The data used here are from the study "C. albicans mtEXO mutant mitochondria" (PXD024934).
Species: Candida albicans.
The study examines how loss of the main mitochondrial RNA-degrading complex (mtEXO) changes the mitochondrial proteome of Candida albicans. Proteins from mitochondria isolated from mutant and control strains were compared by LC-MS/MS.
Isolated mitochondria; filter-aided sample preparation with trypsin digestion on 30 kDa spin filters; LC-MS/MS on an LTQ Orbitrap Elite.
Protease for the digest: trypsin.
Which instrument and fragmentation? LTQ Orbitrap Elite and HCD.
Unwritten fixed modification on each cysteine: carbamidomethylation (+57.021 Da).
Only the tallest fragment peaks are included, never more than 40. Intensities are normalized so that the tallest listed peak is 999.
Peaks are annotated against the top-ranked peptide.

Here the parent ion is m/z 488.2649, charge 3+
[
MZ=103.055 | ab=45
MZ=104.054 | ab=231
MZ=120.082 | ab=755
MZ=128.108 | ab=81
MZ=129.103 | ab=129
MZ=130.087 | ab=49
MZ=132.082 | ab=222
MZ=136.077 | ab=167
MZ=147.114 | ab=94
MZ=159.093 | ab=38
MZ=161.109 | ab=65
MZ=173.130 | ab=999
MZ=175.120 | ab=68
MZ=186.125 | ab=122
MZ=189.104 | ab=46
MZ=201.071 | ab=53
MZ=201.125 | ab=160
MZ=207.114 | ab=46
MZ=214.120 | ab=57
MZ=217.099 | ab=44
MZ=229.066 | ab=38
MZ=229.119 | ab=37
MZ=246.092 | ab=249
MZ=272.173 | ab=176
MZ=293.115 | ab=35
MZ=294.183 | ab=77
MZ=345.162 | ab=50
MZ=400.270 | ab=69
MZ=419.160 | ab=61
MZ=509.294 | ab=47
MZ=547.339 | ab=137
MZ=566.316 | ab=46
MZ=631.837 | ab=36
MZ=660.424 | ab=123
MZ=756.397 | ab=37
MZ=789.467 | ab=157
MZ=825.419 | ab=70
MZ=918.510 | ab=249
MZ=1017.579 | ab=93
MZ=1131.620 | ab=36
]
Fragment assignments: {"imm M": 104.05, "imm F": 120.08, "a2": 173.13, "y1": 175.12, "NV-CO internal": 186.13, "b2": 201.13, "NV internal": 214.12, "VE internal": 229.12, "MN internal": 246.09, "y2": 272.17, "MNV internal": 345.16, "y3": 400.27, "y8^2": 509.29, "y4": 547.34, "y9^2": 566.32, "y10^2": 631.84, "y5": 660.42, "y6": 789.47, "y7": 918.51, "y8": 1017.58, "y9": 1131.62}
Potential peptides: {"SIMNVEELFKPR": 0.99}
Modified residues: none; Formula: C65H107N17O19S; Calculated mass: 1461.7650 Da; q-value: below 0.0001; Species: Candida albicans; Measured neutral mass: 1461.773 Da